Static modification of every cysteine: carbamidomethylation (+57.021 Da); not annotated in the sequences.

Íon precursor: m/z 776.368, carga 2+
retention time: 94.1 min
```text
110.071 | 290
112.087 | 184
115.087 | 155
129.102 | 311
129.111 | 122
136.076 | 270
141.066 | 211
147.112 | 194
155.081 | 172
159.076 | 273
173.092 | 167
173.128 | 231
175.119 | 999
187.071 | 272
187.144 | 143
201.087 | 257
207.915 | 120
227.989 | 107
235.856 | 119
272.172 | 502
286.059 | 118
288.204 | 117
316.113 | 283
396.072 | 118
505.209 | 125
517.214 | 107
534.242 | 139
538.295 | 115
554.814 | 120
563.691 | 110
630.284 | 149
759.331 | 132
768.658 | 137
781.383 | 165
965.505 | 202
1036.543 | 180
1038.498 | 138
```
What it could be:
#1 ADEAEAALNESYLR (0.99)
Modifications: none | Intensity explained: 41% | Backbone bonds with an ion: 8 of 13 | Protein: PF6 protein (CHLRE_10g434400v5, Q9ATK5) | Observed mass: 1550.721 Da
Matched peaks: {"y1": 175.119, "b3": 316.113, "a2": 159.076, "b2": 187.071, "immonium Y": 136.076, "y8": 965.505, "immonium R-NH3": 112.087, "y9": 1036.543, "y6": 781.383, "y2": 288.204, "y4": 538.295}

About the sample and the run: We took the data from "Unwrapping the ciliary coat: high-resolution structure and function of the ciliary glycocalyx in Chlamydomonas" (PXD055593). The sample under study is from Chlamydomonas reinhardtii. Experimental condition: strain: M32; genotype: wild type; material: isolated cilia. Digestion was done with trypsin. The measurements used Q Exactive HF as the mass spectrometer and HCD for fragmentation.